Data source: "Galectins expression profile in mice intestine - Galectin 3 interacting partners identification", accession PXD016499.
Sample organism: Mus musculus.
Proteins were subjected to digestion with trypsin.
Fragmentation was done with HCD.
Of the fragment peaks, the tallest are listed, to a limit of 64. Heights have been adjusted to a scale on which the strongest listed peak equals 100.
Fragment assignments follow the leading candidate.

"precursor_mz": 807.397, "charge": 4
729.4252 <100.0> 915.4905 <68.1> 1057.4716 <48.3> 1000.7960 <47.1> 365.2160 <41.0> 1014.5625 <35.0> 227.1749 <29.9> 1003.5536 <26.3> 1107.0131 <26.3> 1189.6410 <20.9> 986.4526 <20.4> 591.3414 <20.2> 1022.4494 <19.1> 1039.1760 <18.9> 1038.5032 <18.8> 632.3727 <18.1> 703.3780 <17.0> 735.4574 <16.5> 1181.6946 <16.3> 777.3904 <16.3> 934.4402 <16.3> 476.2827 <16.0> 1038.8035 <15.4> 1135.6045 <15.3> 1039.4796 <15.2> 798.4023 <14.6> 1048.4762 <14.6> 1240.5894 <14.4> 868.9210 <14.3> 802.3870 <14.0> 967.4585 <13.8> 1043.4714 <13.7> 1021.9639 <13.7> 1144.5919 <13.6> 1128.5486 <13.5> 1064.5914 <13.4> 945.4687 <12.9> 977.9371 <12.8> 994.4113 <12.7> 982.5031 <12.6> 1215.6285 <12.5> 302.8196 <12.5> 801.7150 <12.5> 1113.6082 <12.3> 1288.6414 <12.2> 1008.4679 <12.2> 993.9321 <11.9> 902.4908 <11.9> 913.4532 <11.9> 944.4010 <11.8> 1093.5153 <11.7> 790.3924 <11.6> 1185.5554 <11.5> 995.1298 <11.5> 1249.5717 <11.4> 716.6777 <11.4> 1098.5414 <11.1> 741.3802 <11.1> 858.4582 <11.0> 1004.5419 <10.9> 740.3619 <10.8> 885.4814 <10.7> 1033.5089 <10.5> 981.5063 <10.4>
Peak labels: 729.43 is y7; 915.49 is y9; 1057.47 is b20²⁺; 1000.80 is y29³⁺; 365.22 is y7²⁺; 1014.56 is y10; 227.17 is b2; 1107.01 is b21²⁺; 986.45 is b18²⁺; 1038.50 is y30³⁺; 632.37 is y6; 476.28 is y4; 1048.48 is b20-H2O²⁺; 1240.59 is b24-H2O²⁺; 868.92 is y18²⁺; 1021.96 is b19²⁺; 1128.55 is y23²⁺; 945.47 is y20-NH3²⁺; 982.50 is y21²⁺; 1113.61 is y11; 1249.57 is b24²⁺; 858.46 is y8
Match: ILTVEDHYYEGGIGEAVSAAVVGEPGVTVTR and a potassium ion in place of a proton (+37.956 Da), position not fixed by the fragments - weak